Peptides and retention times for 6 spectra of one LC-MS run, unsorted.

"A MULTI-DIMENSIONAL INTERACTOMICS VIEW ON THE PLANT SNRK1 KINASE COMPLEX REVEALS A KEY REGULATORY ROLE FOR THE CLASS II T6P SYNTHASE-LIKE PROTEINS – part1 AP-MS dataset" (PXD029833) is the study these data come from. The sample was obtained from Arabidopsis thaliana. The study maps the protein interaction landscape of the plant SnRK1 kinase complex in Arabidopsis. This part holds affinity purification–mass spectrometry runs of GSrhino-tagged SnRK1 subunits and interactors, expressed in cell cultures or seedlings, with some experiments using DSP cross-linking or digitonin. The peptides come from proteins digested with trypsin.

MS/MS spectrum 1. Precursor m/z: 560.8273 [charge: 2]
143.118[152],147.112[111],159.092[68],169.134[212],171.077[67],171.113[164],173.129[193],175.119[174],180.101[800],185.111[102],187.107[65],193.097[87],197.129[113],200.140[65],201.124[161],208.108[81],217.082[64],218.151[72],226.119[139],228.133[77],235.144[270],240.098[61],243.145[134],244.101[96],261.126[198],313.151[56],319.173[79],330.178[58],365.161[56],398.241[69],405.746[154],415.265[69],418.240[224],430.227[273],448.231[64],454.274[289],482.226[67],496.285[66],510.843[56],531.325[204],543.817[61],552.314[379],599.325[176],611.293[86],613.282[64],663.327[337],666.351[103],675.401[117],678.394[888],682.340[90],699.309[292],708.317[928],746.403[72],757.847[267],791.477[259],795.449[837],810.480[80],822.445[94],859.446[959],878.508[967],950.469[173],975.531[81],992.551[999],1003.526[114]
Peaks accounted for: 175.119 (y1 +R) | 319.173 (y3 +SG) | 418.240 (y4 +V) | 531.325 (y5 +I) | 678.394 (y6 +F) | 791.477 (y7 +I) | 878.508 (y8 +S) | 992.551 (y9 +N) | 243.145 (b2 +KN) | 330.178 (b3 +S) | 975.531 (y9-NH3) | 226.119 (b2-NH3) | 313.151 (b3-NH3) | 552.314 (precursor-NH3++)
Putative IDs:
* KNSIFIVSGR	high
Eluted at 29.1 min

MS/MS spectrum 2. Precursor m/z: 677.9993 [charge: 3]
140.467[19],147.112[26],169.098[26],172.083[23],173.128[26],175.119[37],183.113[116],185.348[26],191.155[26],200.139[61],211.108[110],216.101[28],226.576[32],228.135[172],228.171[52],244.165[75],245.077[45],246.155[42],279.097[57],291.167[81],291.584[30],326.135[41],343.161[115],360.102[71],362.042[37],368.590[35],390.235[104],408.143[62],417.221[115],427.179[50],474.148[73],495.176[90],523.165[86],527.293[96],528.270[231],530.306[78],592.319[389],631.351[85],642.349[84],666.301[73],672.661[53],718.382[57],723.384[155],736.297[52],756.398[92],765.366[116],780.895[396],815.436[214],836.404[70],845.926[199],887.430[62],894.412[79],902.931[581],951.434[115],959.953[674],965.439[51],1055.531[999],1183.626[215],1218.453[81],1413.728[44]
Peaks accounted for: 147.112 (y1 +K) | 291.167 (y3 +GS) | 390.235 (y4 +V) | 527.293 (y5 +H) | 756.398 (y7 +QT) | 1055.531 (y10 +PAM) | 528.270 (y10++) | 1183.626 (y11 +K) | 592.319 (y11++) | 723.384 (y13++ +YV) | 780.895 (y14++ +D) | 902.931 (y16++ +DE) | 959.953 (y17++ +N) | 228.135 (b2 +LN) | 343.161 (b3 +D) | 836.404 (y15-H2O++) | 894.412 (y16-NH3++) | 951.434 (y17-NH3++) | 211.108 (b2-NH3) | 326.135 (b3-NH3) | 200.139 (a2) | 169.098 (int(PA)) | 228.171 (int(VK)) | 245.077 (int(DE)) | 279.097 (int(DY)) | 360.102 (int(DED)) | 408.143 (int(EDY)) | 474.148 (int(NDED)) | 523.165 (int(DEDY)) | 666.301 (int(PAMQTH))
Putative IDs:
* LNDEDYVKPAMQTHVGSK	high
Eluted at 27.6 min

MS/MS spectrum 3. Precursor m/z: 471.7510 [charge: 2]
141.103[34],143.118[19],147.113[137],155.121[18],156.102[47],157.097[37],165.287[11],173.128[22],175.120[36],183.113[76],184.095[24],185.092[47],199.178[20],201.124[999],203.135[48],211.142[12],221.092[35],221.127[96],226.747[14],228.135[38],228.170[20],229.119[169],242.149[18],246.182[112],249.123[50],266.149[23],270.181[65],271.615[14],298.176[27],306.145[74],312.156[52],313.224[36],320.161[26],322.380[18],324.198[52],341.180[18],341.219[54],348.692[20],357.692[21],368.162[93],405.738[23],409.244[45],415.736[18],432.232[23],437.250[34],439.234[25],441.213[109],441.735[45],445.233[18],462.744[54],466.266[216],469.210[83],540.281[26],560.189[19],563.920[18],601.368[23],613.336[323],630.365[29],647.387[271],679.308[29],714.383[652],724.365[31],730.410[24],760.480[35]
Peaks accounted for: 147.113 (y1 +K) | 246.182 (y2 +V) | 409.244 (y3 +Y) | 466.266 (y4 +G) | 613.336 (y5 +F) | 714.383 (y6 +T) | 357.692 (y6++) | 229.119 (b2 +DL) | 228.170 (y2-H2O) | 348.692 (y6-H2O++) | 312.156 (b3-H2O) | 679.308 (b6-H2O) | 201.124 (a2) | 462.744 (precursor-H2O++) | 221.092 (int(GY)) | 221.127 (int(TF-CO)) | 249.123 (int(TF)) | 306.145 (int(TFG)) | 320.161 (int(GYV)) | 368.162 (int(FGY)) | 469.210 (int(TFGY))
Putative IDs:
* DLTFGYVK	high
Eluted at 34.1 min

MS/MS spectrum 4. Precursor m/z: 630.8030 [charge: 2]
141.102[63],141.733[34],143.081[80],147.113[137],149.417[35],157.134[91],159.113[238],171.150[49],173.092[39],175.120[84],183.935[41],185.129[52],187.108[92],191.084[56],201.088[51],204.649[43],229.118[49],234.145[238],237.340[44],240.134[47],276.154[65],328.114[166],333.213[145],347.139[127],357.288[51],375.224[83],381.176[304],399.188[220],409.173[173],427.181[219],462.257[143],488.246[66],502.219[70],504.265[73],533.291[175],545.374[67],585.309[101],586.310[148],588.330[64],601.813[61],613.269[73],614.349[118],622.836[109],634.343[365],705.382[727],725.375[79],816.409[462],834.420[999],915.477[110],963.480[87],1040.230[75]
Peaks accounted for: 147.113 (y1 +K) | 234.145 (y2 +S) | 333.213 (y3 +V) | 462.257 (y4 +E) | 533.291 (y5 +A) | 634.343 (y6 +T) | 705.382 (y7 +A) | 834.420 (y8 +E) | 328.114 (b3 +[-17.0265]-QES) | 427.181 (b4 +V) | 816.409 (y8-H2O) | 915.477 (y9-H2O) | 409.173 (b4-H2O) | 399.188 (a4) | 159.113 (int(SV-CO)) | 173.092 (int(AT)) | 187.108 (int(SV)) | 201.088 (int(EA)) | 229.118 (int(VE))
Putative IDs:
* [-17.0265]-QESVEATAEVSK	high
Eluted at 23.0 min

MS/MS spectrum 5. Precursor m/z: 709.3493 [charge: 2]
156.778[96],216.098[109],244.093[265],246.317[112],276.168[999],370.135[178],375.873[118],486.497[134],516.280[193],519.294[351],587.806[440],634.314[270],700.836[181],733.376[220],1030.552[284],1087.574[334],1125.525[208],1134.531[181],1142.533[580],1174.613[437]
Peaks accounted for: 276.168 (y2 +TR) | 519.294 (y4 +KD) | 634.314 (y5 +D) | 733.376 (y6 +V) | 1030.552 (y9 +PSI) | 1087.574 (y10 +G) | 1174.613 (y11 +S) | 587.806 (y11++) | 244.093 (b2 +NE) | 1142.533 (b11) | 370.135 (b4-H2O) | 216.098 (a2) | 700.836 (precursor-NH3++)
Putative IDs:
* NESGPSIVDKDTR	high
Eluted at 17.6 min

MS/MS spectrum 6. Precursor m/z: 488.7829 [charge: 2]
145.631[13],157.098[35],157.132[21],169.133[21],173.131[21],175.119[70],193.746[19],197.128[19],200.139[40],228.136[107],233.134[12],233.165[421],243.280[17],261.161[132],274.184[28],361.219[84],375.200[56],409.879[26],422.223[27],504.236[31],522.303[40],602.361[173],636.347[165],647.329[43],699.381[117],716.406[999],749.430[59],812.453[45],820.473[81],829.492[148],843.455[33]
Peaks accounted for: 175.119 (y1 +R) | 274.184 (y2 +V) | 361.219 (y3 +S) | 602.361 (y5 +LQ) | 716.406 (y6 +N) | 829.492 (y7 +L) | 261.161 (b2 +FL) | 375.200 (b3 +N) | 699.381 (y6-NH3) | 812.453 (y7-NH3) | 233.165 (a2)
Putative IDs:
* FLNLQSVR	high
Probable co-eluting peptide: GVAINFVTR [z=2] - 157.098 (b2) | 228.136 (b3) | 522.303 (y4) | 636.347 (y5) | 749.430 (y6) | 820.473 (y7)
Eluted at 34.0 min